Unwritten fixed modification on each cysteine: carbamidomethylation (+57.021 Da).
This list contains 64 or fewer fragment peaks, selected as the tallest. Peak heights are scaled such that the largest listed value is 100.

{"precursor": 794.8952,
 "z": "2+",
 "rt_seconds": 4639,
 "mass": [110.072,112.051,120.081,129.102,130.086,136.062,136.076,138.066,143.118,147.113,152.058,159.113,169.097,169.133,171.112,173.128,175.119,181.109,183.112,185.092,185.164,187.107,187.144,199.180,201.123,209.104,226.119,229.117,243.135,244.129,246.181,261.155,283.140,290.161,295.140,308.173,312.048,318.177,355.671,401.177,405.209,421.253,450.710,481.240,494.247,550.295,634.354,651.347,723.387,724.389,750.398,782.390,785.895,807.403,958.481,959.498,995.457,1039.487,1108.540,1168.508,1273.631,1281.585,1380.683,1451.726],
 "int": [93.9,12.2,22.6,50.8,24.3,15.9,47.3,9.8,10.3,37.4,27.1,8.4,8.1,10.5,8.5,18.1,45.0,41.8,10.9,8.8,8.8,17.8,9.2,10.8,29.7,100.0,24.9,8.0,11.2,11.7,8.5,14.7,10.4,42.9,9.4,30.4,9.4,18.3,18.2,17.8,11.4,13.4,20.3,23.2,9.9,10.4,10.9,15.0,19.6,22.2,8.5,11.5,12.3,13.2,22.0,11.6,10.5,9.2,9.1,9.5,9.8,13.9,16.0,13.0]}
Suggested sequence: HAVLEQEMGLYGNK
Conf.: 99%
Not ruled out: nothing close
Theoretical neutral mass: 1587.7715 Da | Intensity explained: 57% | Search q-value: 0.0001 | Source protein: Spectrin beta chain (sma-1, G5EFW3) | Residues the ladder does not order: Q6-E7
Fragment ions: 110.072 = H immonium, 129.102 = y1-H2O, 130.086 = y1-NH3, 136.076 = Y immonium, 143.118 = int. AV-CO, 147.113 = y1, 171.112 = int. AV, 181.109 = a2, 209.104 = b2, 243.135 = int. LE, 244.129 = y2-NH3, 261.155 = y2, 290.161 = b3-H2O, 308.173 = b3, 318.177 = y3, 421.253 = b4, 481.240 = y4, 550.295 = b5, 651.347 = y6, 782.390 = y7, 785.895 = p-H2O 2+, 807.403 = b7, 995.457 = b9, 1039.487 = y9, 1108.540 = b10, 1168.508 = y10, 1380.683 = y12, 1451.726 = y13

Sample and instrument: Organisms in this study: Caenorhabditis elegans and Homo sapiens. The protease here was trypsin. Fragmentation: HCD; instrument: Q Exactive HF.